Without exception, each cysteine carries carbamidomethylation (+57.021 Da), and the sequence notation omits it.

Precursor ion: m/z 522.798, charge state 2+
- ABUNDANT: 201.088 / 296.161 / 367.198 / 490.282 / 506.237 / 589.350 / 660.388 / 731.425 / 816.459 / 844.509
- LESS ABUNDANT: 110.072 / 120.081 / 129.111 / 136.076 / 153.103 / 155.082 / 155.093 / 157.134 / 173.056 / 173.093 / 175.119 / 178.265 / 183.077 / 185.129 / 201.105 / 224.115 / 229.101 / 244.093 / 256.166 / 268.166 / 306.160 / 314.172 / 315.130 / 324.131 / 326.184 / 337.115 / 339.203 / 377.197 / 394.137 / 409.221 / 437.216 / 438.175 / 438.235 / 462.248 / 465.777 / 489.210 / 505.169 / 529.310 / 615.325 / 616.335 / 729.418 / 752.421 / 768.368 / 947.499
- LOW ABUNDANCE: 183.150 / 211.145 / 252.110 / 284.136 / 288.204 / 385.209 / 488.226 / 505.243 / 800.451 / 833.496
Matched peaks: 175.119: y1, 306.160: y2, 377.197: y3, 490.282: y4, 589.350: y5, 660.388: y6, 731.425: y7, 844.509: y8, 201.088: b2, 314.172: b3, 385.209: b4, 183.077: b2-H2O, 296.161: b3-H2O, 367.198: b4-H2O, 438.235: b5-H2O, 173.093: a2, 157.134: int AL-CO, 185.129: int AL, 256.166: int ALA
What it could be:
1) EALAAVLAMR (firm)
Modified residues: none | Formula: C45H81N13O13S | Backbone bonds with an ion: 8 of 9 | Species: Rhizobium etli | Precursor neutral mass: 1043.581 Da

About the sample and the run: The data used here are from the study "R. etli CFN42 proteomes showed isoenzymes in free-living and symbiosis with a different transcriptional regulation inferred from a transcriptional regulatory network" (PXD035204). The biological material was derived from Rhizobium etli CFN 42. Sample details: strain: CFN42; material: free-living cells; setting: free-living culture; time: 6 h growth; medium: minimal medium with ammonium chloride and succinate. The protein sample was treated with trypsin for digestion. The spectra come from LTQ, and fragmentation was by HCD.